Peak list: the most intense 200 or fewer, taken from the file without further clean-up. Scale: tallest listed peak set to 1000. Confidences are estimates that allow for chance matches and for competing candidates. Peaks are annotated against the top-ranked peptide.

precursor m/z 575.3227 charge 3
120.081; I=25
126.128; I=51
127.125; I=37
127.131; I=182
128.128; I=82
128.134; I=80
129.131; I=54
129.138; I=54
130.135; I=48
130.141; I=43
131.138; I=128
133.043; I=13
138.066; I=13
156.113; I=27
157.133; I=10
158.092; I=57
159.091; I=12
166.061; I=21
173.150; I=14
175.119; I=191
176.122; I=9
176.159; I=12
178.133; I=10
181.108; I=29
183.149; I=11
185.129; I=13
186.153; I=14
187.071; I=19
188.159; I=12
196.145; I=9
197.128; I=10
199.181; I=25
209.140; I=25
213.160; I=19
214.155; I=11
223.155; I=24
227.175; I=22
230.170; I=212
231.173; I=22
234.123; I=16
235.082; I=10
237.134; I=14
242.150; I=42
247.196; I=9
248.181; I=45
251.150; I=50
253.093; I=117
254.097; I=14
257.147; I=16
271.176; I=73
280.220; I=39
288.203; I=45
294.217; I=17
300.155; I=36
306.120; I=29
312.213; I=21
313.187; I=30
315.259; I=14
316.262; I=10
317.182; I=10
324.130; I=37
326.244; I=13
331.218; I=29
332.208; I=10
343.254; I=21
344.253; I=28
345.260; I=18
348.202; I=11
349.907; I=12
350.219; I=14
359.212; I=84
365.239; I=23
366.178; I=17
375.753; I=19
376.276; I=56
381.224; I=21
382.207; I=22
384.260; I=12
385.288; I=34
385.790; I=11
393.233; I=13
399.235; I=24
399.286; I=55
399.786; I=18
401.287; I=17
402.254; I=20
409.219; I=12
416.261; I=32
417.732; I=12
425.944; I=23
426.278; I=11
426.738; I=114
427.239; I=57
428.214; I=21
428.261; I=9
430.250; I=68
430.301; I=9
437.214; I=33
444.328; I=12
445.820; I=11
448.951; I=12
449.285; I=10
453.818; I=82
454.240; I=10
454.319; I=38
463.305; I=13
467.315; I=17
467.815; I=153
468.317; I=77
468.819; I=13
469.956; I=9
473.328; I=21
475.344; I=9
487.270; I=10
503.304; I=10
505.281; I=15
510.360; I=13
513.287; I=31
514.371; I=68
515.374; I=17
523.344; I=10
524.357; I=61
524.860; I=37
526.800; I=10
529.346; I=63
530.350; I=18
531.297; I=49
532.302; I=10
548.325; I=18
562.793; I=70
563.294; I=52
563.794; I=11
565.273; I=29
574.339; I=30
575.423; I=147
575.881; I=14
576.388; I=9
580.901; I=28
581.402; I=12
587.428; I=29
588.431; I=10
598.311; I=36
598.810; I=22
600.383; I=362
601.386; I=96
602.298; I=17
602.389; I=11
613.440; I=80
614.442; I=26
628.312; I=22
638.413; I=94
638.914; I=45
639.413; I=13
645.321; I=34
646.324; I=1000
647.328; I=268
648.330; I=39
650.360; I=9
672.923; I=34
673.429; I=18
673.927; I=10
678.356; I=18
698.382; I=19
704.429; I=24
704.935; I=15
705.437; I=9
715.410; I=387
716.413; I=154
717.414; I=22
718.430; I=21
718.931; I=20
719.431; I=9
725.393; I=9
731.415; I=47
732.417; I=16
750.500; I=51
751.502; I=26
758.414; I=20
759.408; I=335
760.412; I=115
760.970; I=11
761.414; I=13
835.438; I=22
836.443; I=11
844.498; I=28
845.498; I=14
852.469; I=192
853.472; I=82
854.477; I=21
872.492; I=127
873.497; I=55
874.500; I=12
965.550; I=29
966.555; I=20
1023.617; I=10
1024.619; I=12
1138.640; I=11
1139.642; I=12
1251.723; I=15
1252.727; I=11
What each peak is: 175.119 y1, 288.203 y2, 416.261 y3, 529.346 y4, 600.383 y5, 715.410 y6, 852.469 y7, 426.738 y7^2, 965.550 y8, 359.212 b1, 430.250 b2, 531.297 b3, 646.324 b4, 759.408 b5, 872.492 b6, 505.281 b7^2, 562.793 b8^2, 598.311 b9^2, 158.092 y1-17, 271.176 y2-17, 399.235 y3-17, 698.382 y6-17, 835.438 y7-17, 417.732 y7-18^2, 513.287 b3-18, 628.312 b4-18, 331.218 a1, 402.254 a2, 503.304 a3, 731.415 a5, 844.498 a6, 157.133 int(AL-28), 185.129 int(AL), 187.071 int(DA), 199.181 int(LL-28), 214.155 int(LQ-28), 223.155 int(LH-28), 227.175 int(LL), 242.150 int(LQ), 251.150 int(LH), 253.093 int(HD), 300.155 int(DAL), 313.187 int(ALQ), 324.130 int(HDA), 366.178 int(LHD), 428.214 int(DALQ), 437.214 int(LHDA), 230.170 tag ion, 126.128 reporter ion, 127.125 reporter ion, 127.131 reporter ion, 128.128 reporter ion, 128.134 reporter ion, 129.131 reporter ion, 129.138 reporter ion, 130.135 reporter ion, 130.141 reporter ion, 131.138 reporter ion, 176.122 y1+i, 231.173 tag ion+i, 254.097 int(HD)+i, 427.239 y7^2+i, 530.350 y4+i, 532.302 b3+i, 563.294 b8^2+i, 563.794 b8^2+2i, 598.810 b9^2+i, 601.386 y5+i, 602.389 y5+2i, 647.328 b4+i, 648.330 b4+2i, 716.413 y6+i, 717.414 y6+2i, 732.417 a5+i, 760.412 b5+i, 761.414 b5+2i, 836.443 y7-17+i, 845.498 a6+i, 853.472 y7+i, 854.477 y7+2i, 873.497 b6+i, 874.500 b6+2i, 966.555 y8+i
Sequence: [+229.1629]-EATDLLHDALQIR (almost certain)
Share of listed intensity explained: 69%
Bond coverage: 12 of 12
Protein match: Kinesin light chain 3 (KLC3, Q6P597)
Position in protein: 267-279
Species: Homo sapiens

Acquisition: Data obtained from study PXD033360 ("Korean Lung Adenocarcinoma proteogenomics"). The sample derives from Homo sapiens. Sample details: material: lung tissue; clinical group: never-smoker lung adenocarcinoma without EGFR or ALK alteration; extract: tryptic peptides, high-pH reversed-phase fraction, global proteome; fraction: 12. Protease: trypsin. Setup: Q Exactive, HCD.